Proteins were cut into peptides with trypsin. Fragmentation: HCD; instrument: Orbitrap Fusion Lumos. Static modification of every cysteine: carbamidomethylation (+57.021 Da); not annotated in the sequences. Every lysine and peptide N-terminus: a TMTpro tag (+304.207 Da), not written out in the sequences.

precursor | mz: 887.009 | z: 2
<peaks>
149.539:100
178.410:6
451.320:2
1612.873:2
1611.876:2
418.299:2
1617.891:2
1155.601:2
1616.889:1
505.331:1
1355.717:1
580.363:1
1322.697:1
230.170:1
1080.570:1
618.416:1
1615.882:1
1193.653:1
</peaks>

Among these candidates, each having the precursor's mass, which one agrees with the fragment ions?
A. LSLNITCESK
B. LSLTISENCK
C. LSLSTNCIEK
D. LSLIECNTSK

C. Matched b and y ions: 7 for A, 7 for B, 10 for C and 7 for D.

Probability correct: 0.90
Identified fragments:
mz,ion
451.320,y1
580.363,y2
1155.601,y7
1355.717,y9
418.299,b1
505.331,b2
618.416,b3
1080.570,b7
1193.653,b8
1322.697,b9